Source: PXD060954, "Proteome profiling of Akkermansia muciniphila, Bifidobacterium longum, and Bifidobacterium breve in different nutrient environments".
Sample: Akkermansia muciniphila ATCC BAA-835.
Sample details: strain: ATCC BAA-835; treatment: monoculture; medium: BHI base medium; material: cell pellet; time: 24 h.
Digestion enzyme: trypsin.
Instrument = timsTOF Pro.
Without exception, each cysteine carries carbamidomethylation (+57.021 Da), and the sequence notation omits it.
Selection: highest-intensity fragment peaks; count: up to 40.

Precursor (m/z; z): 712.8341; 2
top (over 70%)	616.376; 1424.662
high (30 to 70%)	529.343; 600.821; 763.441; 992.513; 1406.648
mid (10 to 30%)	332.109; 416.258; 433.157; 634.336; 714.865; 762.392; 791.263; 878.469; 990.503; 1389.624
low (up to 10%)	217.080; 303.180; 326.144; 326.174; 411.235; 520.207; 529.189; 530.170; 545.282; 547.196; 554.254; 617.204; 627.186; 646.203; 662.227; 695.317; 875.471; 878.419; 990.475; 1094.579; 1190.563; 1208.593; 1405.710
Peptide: TDDTNDFSLLQR, firm
Mods: none | Calculated monoisotopic mass: 1423.6579 Da | Bonds covered: 9 of 11 | Taxon: Akkermansia muciniphila | Order not fixed by the main ion series: T1-D2, Q11-R12
Identified fragments:
217.080	b2
303.180	y2
332.109	b3
416.258	y3
433.157	b4
529.189	b5-H2O
529.343	y4
530.170	b5-NH3
547.196	b5
616.376	y5
662.227	b6
763.441	y6
878.469	y7
992.513	y8
1190.563	y10-H2O
1208.593	y10
1424.662	precursor